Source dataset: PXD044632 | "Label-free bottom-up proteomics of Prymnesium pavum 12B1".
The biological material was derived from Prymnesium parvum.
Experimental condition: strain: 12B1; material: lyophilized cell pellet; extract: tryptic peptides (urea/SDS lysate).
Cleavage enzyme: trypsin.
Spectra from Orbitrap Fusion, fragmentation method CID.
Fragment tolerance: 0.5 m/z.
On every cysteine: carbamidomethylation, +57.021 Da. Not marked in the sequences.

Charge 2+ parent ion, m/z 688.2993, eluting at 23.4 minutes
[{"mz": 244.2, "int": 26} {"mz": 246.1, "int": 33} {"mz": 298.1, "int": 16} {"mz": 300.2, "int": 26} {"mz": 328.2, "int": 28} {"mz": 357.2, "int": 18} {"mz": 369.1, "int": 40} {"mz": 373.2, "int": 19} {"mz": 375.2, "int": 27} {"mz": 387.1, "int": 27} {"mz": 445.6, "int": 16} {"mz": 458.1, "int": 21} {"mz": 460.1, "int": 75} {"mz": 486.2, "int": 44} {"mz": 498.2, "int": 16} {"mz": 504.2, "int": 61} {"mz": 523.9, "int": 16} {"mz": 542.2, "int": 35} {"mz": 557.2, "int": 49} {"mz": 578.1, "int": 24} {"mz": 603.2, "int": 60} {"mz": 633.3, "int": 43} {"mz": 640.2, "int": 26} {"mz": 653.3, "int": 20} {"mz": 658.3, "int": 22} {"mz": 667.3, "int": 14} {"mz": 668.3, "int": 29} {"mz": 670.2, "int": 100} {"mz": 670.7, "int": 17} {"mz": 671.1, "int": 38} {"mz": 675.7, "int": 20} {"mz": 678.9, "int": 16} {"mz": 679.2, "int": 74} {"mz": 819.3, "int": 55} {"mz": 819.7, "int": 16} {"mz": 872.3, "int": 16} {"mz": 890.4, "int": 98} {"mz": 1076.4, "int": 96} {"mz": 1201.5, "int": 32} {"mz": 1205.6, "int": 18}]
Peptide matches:
#1 VAEGEAEGEEEAR: almost certain
Chemical formula: C54H86N16O26; Monoisotopic mass: 1374.5899 Da; Precursor error: -4.3 ppm; Matched intensity: 56%; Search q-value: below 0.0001; Source protein: ABC transporter domain-containing protein (AB1Y20_014428, A0AB34IGK4); Residues: 891-903; Neutral mass: 1374.584 Da
Identified fragments:
mz,ion
246.1,y2
300.2,b3
357.2,b4
375.2,y3
445.6,y8 2+
486.2,b5
504.2,y4
557.2,b6
603.2,y11 2+
633.3,y5
658.3,a7
668.3,b7-H2O
679.2,prec-H2O 2+
819.3,y7
890.4,y8
1076.4,y10
1201.5,b12
1205.6,y11